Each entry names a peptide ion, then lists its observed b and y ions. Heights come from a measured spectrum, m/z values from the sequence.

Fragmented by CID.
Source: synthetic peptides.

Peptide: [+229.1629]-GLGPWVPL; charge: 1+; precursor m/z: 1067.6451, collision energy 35
400.276;20 <b2>
457.297;30 <b3>
740.429;240 <b5>
839.498;1000 <b6>

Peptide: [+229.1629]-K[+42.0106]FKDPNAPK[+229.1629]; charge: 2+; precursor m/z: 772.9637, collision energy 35
376.276;150 <y1>
400.276;20 <b1>
473.328;300 <y2>
536.803;20 <b7^2>
544.366;60 <y3>
547.344;10 <b2>
573.329;30 <y8^2>
585.329;40 <b8^2>
658.409;40 <y4>
675.439;70 <b3>
755.461;1000 <y5>
790.466;880 <b4>
870.488;40 <y6>
1001.562;50 <b6>
1072.599;160 <b7>
1169.652;50 <b8>

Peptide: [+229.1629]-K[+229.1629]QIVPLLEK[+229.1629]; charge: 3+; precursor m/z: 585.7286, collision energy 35
294.218;20 <b1^2>
358.247;120 <b2^2>
376.276;90 <y1>
414.789;690 <b3^2>
464.323;1000 <b4^2>
505.318;130 <y2>
512.850;30 <b5^2>
569.392;190 <b6^2>
618.402;170 <y3>
625.934;80 <b7^2>
690.455;80 <b8^2>
715.487;10 <b2>
731.486;50 <y4>
828.539;740 <y5>
927.608;210 <y6>

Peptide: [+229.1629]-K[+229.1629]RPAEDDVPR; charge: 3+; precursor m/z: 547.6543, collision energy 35
175.119;70 <y1>
272.172;30 <y2>
301.151;10 <y5^2>
371.240;340 <y3>
372.268;90 <b2^2>
401.190;60 <y7^2>
420.795;10 <b3^2>
456.313;30 <b4^2>
486.267;160 <y4>
520.834;160 <b5^2>
527.767;320 <y9^2>
578.348;300 <b6^2>
587.428;50 <b1>
601.294;50 <y5>
635.861;1000 <b7^2>
685.396;130 <b8^2>
730.337;20 <y6>
733.922;70 <b9^2>
743.529;190 <b2>
801.374;20 <y7>
898.427;50 <y8>

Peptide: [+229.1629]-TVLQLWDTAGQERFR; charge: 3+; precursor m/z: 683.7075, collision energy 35
239.648;140 <y3^2>
304.169;20 <y4^2>
322.187;80 <y2>
331.218;70 <b1>
368.198;30 <y5^2>
396.709;60 <y6^2>
430.286;140 <b2>
432.228;60 <y7^2>
478.288;60 <y3>
482.752;1000 <y8^2>
540.265;60 <y9^2>
543.370;210 <b3>
607.331;40 <y4>
633.305;60 <y10^2>
671.429;460 <b4>
735.390;10 <y5>
753.876;50 <y12^2>
784.513;570 <b5>
792.411;70 <y6>
810.418;120 <y13^2>
859.952;170 <y14^2>
863.448;40 <y7>
864.468;230 <b13^2>
938.002;150 <b14^2>
964.496;130 <y8>
970.592;80 <b6>
1079.523;20 <y9>
1085.619;510 <b7>
1186.667;10 <b8>
1571.827;30 <b12>

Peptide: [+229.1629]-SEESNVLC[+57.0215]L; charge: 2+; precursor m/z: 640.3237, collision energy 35
292.133;431 <y2>
405.217;292 <y3>
446.245;14 <b2>
504.285;83 <y4>
575.287;750 <b3>
618.328;69 <y5>
662.319;28 <b4>
705.360;28 <y6>
776.362;69 <b5>
834.403;14 <y7>
875.431;569 <b6>
988.515;1000 <b7>
1148.546;14 <b8>

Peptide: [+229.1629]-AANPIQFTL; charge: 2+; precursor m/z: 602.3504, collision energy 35
233.150;151 <y2>
380.218;182 <y3>
486.287;1000 <b3>
508.277;151 <y4>
696.424;303 <b5>
718.413;91 <y6>
824.483;485 <b6>
971.551;364 <b7>